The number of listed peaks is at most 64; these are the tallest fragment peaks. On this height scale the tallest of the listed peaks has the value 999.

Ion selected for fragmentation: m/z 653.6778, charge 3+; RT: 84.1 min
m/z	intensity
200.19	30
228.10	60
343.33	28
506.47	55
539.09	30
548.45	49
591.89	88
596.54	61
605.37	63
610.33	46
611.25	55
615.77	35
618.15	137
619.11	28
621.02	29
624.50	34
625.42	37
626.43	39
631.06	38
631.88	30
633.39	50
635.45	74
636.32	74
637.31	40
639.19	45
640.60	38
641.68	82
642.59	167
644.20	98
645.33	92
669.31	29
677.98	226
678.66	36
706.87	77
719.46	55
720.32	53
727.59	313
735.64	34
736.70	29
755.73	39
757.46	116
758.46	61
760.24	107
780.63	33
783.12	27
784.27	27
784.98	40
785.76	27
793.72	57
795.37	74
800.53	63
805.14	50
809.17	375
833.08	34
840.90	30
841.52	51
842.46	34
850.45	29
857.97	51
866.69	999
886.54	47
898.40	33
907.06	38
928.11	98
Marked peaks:
* 591.89 = y10^2
* 642.59 = y11^2 +T
* 677.98 = y12^2 +A
* 727.59 = y13^2 +V
* 809.17 = y14^2 +Y
* 866.69 = y15^2 +D
* 228.10 = b2 +NL
* 605.37 = b5 +DYV
* 760.24 = b7-NH3
* 200.19 = a2
Possible identities:
1. NLDYVATSIHEAVTK(+57.02)IQ | more likely than not
2. NLDYVATSIH(+57.02)EAVTKIQ | less likely
3. NLDYVATSIHE(+57.02)AVTKIQ | less likely
Source protein: Aspartate aminotransferase, cytoplasmic (Got1, P05201)
Residues: 397-413

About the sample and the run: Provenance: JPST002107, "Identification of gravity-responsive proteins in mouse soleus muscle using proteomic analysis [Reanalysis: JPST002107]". Species of origin: Mus musculus. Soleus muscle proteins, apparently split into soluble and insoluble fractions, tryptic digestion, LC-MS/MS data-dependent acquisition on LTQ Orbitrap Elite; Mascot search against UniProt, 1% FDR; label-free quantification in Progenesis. Conditions of this sample: strain: C57BL/6J; material: soleus muscle; treatment: hypergravity. Digested with trypsin. Data acquired on LTQ Orbitrap Elite. Fragment tolerance: 0.5 m/z.